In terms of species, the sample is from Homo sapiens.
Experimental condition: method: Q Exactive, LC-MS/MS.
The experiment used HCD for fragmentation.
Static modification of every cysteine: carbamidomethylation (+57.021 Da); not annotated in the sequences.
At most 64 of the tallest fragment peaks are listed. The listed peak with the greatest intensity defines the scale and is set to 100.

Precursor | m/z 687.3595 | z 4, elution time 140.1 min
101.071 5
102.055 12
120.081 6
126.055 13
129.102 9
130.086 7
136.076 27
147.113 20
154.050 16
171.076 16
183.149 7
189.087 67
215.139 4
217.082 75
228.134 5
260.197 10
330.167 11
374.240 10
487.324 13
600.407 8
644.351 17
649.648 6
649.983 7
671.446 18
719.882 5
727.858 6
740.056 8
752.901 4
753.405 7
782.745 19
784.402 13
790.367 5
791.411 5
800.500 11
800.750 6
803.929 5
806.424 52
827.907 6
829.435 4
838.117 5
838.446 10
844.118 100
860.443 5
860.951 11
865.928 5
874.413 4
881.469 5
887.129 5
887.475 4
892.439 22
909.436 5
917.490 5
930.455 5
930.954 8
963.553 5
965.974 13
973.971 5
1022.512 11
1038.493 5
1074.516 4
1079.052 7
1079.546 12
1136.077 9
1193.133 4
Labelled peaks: y1 147.113, y2 260.197, y3 374.240, y4 487.324, y5 600.407, y6 671.446, y8 963.553, y19^3 740.056, y20^3 782.745, y21^3 806.424, y22^3 844.118, y23^3 887.129, b2 217.082, b3 330.167, b16^2 892.439, b17^2 973.971, b17^3 649.648, b18^2 1038.493, y1-H2O 129.102, y1-NH3 130.086, a2 189.087, internal LN 228.134, Imm-Q 101.071, Imm-E 102.055, Imm-Y 136.076, b17^3 iso1 649.983
Candidate sequences:
#1 SELAQTRAEGQRQAQEYEALLNIK (confident)
Elemental formula: C116H192N36O41 | Theoretical neutral mass: 2745.4046 Da | Precursor mass error: +1.6 ppm | Share of listed intensity explained: 65% | Measured neutral mass: 2745.409 Da